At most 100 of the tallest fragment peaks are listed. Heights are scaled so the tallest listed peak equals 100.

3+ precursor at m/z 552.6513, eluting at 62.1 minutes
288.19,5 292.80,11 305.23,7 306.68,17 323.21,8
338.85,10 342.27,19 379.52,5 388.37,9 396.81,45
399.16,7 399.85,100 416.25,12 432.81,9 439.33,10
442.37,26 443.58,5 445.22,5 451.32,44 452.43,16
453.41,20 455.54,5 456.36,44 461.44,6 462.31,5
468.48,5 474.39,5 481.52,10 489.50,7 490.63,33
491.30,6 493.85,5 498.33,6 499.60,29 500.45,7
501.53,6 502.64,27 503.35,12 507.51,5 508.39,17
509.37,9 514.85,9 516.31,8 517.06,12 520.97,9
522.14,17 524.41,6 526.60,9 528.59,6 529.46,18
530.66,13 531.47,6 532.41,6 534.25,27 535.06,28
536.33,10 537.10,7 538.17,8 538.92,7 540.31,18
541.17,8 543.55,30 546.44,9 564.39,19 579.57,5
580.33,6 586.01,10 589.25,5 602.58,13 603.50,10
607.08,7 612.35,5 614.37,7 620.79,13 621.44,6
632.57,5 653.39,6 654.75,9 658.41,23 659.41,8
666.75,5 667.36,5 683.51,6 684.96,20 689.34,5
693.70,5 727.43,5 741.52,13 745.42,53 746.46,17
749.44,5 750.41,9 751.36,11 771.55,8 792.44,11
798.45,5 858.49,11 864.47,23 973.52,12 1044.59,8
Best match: (+304.21)-HGLADLSELQLR
How sure: 0.99
Calculated mass: 1654.9327 Da
Cleavages seen: 11 of 11
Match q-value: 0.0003
Protein: Probable E3 ubiquitin-protein ligase HERC1 (HERC1, Q15751)
Residues: 2286-2297
Taxon: Homo sapiens
Fragment matches: 288.19: y2+, 342.27: b4++, 399.85: b5++, 416.25: y3+, 442.37: b1+, 456.36: b6++, 529.46: y4+, 564.39: b8++, 579.57: y10++, 658.41: y5+, 659.41: y5+ M+1, 683.51: b4+, 684.96: b10++, 741.52: b11++, 745.42: y6+, 746.46: y6+ M+1, 798.45: b5+, 858.49: y7+, 973.52: y8+, 1044.59: y9+

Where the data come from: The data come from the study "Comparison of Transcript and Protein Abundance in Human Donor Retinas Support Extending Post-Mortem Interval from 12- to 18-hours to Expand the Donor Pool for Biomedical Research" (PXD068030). Sample from Homo sapiens. Recorded for this sample: material: retina (macular punch inferior to fovea); mixed in multiplex: post-mortem interval 12 h and 18 h, 7 donors; fraction: high pH fraction 26% acetonitrile. Protease used: trypsin. Instrument and fragmentation method: Orbitrap Eclipse, CID. Fragment m/z values are accurate only to about 0.5.